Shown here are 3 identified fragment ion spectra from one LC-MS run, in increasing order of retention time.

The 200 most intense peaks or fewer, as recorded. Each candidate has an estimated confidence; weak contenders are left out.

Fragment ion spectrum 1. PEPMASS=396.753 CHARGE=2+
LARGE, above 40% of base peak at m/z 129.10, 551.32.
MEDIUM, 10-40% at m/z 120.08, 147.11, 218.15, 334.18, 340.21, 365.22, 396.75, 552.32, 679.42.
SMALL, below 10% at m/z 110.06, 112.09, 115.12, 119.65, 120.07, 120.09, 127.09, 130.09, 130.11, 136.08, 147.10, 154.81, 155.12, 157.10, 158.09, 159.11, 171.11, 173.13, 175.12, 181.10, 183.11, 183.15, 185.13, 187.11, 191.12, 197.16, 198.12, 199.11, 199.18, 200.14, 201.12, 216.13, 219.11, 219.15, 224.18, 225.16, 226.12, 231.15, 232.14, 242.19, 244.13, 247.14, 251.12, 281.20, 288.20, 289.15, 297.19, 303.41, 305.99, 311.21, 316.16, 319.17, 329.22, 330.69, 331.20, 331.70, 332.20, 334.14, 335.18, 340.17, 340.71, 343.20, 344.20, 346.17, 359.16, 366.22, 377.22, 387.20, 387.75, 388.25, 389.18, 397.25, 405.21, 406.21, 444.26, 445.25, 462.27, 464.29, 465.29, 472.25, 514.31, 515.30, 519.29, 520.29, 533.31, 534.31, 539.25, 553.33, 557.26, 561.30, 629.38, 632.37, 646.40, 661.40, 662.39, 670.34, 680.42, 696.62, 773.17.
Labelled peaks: 147.11 = y1 +K, 218.15 = y2 +A, 365.22 = y3 +F, 464.29 = y4 +V, 551.32 = y5 +S, 679.42 = y6 +K, 340.21 = y6 2+, 242.19 = b2 +LK, 329.22 = b3 +S, 646.40 = b6 +VFA, 129.10 = y1-H2O, 130.09 = y1-NH3, 200.14 = y2-H2O, 201.12 = y2-NH3, 533.31 = y5-H2O, 661.40 = y6-H2O, 662.39 = y6-NH3, 331.20 = y6-H2O 2+, 331.70 = y6-NH3 2+, 224.18 = b2-H2O, 225.16 = b2-NH3, 311.21 = b3-H2O, 387.75 = precursor-H2O 2+, 396.75 = precursor 2+, 159.11 = int(SV-CO), 187.11 = int(SV), 191.12 = int(FA-CO), 198.12 = int(KS-H2O), 216.13 = int(KS), 219.11 = int(FA), 219.15 = int(VF-CO), 247.14 = int(VF), 316.16 = int(SVF-H2O), 334.18 = int(SVF), 405.21 = int(SVFA), 462.27 = int(KSVF), 120.08 = immonium F, 130.11 = y1-H2O isotope, 332.20 = y6-NH3 2+ isotope, 335.18 = int(SVF) isotope, 340.71 = y6 2+ isotope, 366.22 = y3 isotope, 388.25 = precursor-H2O 2+ isotope, 397.25 = precursor 2+ isotope, 465.29 = y4 isotope, 534.31 = y5-H2O isotope, 552.32 = y5 isotope, 553.33 = y5 2nd isotope, 680.42 = y6 isotope
Candidate: LKSVFAK
Certainty: confident
From protein: GrpE protein homolog 2, mitochondrial (GRPEL2, Q8TAA5); Residues: 154-160; Protein's organism: Homo sapiens

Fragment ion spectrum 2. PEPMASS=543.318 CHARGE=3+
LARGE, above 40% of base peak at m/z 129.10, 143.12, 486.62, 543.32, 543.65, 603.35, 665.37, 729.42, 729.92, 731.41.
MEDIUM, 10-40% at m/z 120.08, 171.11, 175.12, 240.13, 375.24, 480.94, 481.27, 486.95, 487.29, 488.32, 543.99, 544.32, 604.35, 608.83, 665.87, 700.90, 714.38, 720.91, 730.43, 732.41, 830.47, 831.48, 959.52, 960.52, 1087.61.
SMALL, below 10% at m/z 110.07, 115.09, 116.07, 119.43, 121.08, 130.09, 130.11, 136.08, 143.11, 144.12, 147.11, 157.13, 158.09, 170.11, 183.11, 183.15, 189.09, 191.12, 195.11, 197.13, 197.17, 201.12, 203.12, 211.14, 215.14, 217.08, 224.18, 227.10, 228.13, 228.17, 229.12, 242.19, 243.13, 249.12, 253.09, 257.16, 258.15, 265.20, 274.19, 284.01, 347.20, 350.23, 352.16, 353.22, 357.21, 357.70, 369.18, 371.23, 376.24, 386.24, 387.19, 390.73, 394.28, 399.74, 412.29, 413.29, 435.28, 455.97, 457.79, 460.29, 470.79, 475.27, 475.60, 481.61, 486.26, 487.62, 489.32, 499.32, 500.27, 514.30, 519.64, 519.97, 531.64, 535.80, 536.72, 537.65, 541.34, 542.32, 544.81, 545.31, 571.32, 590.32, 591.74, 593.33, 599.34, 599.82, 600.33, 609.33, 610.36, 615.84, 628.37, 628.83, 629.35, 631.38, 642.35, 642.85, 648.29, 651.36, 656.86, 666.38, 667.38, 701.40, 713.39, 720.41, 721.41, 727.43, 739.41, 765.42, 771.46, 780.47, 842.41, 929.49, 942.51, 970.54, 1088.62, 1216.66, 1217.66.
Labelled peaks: 175.12 = y1 +R, 274.19 = y2 +V, 375.24 = y3 +T, 488.32 = y4 +L, 603.35 = y5 +D, 731.41 = y6 +Q, 830.47 = y7 +V, 959.52 = y8 +E, 1087.61 = y9 +K, 1216.66 = y10 +E, 608.83 = y10 2+, 665.37 = y11 2+ +L, 729.42 = y12 2+ +K, 486.62 = y12 3+, 519.64 = y13 3+ +V, 171.11 = b2 +AV, 412.29 = b4 +KL, 541.34 = b5 +E, 399.74 = b7 2+ +KE, 158.09 = y1-NH3, 257.16 = y2-NH3, 713.39 = y6-H2O, 714.38 = y6-NH3, 535.80 = y9-NH3 2+, 599.82 = y10-H2O 2+, 656.86 = y11-NH3 2+, 720.41 = y12-H2O 2+, 720.91 = y12-NH3 2+, 394.28 = b4-H2O, 390.73 = b7-H2O 2+, 143.12 = a2, 543.32 = precursor 3+, 183.11 = int(TV-H2O), 197.13 = int(LT-H2O), 201.12 = int(TV), 215.14 = int(LT), 228.13 = int(VQ), 228.17 = int(VK), 229.12 = int(EV), 240.13 = int(EK-H2O), 242.19 = int(KL), 243.13 = int(LE), 258.15 = int(EK), 353.22 = int(KLE-H2O), 369.18 = int(EKE-H2O), 371.23 = int(KLE), 387.19 = int(EKE), 500.27 = int(LEKE), 144.12 = a2 isotope, 376.24 = y3 isotope, 486.95 = y12 3+ isotope, 487.29 = y12 3+ 2nd isotope, 487.62 = y12 3+ 3rd isotope, 489.32 = y4 isotope, 519.97 = y13 3+ isotope, 543.65 = precursor 3+ isotope, 543.99 = precursor 3+ 2nd isotope, 600.33 = y10-H2O 2+ isotope, 604.35 = y5 isotope, 609.33 = y10 2+ isotope, 665.87 = y11 2+ isotope, 666.38 = y11 2+ 2nd isotope, 721.41 = y12-NH3 2+ isotope, 729.92 = y12 2+ isotope, 730.43 = y12 2+ 2nd isotope, 732.41 = y6 isotope, 831.48 = y7 isotope, 960.52 = y8 isotope, 1088.62 = y9 isotope, 1217.66 = y10 isotope
Candidate: AVKLEKEVQDLTVR
Certainty: confident
From protein: GrpE protein homolog 2, mitochondrial (GRPEL2, Q8TAA5); Residues: 66-79; Protein's organism: Homo sapiens

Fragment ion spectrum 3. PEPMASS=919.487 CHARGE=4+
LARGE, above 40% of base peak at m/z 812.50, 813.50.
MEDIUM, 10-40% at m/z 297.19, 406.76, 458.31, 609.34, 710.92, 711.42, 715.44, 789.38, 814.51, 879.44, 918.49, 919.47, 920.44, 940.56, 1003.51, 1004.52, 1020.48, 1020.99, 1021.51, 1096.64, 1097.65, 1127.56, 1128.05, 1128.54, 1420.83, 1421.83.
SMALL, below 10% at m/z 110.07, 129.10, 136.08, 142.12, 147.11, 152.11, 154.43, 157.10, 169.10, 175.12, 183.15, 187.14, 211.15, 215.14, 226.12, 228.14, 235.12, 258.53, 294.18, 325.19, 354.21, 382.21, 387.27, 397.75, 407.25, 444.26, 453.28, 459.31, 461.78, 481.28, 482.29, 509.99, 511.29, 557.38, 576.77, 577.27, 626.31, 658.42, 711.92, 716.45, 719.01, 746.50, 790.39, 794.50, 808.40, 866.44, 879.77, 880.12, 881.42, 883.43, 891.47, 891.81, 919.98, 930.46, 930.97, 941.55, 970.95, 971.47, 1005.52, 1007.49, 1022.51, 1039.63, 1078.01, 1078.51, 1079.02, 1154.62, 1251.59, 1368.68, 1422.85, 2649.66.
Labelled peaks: 175.12 = y1 +R, 387.27 = y3 +LV, 458.31 = y4 +A, 557.38 = y5 +V, 658.42 = y6 +T, 715.44 = y7 +G, 812.50 = y8 +P, 406.76 = y8 2+, 940.56 = y9 +Q, 1039.63 = y10 +V, 1096.64 = y11 +G, 1420.83 = y15, 710.92 = y15 2+, 891.47 = y25 3+, 215.14 = b2 +LT, 482.29 = b5 +PIG, 1003.51 = b9, 1128.05 = b19 2+, 808.40 = b21 3+ +PA, 879.44 = b24 3+ +GVG, 794.50 = y8-H2O, 397.75 = y8-H2O 2+, 461.78 = y9-H2O 2+, 294.18 = b3-H2O, 354.21 = b7-H2O 2+, 187.14 = a2, 129.10 = int(GV-CO), 157.10 = int(GV), 183.15 = int(PI-CO), 211.15 = int(PI), 226.12 = int(QP), 228.14 = int(VQ), 235.12 = int(PH), 325.19 = int(VQP), 382.21 = int(GVQP), 481.28 = int(PAGVGV), 511.29 = int(PIGDK), 110.07 = immonium H, 136.08 = immonium Y, 407.25 = y8 2+ isotope, 459.31 = y4 isotope, 711.42 = y15 2+ isotope, 711.92 = y15 2+ 2nd isotope, 716.45 = y7 isotope, 813.50 = y8 isotope, 814.51 = y8 2nd isotope, 879.77 = b24 3+ isotope, 941.55 = y9 isotope, 1004.52 = b9 isotope, 1005.52 = b9 2nd isotope, 1097.65 = y11 isotope, 1421.83 = y15 isotope
Candidate: LTPIGDKYDPHEHELIC(cam)HVPAGVGVQPGTVALVR
Certainty: probable
From protein: GrpE protein homolog 2, mitochondrial (GRPEL2, Q8TAA5); Residues: 166-199; Protein's organism: Homo sapiens

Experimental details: Species of origin: Homo sapiens. The digesting enzyme was trypsin. Ion dissociation was performed by HCD.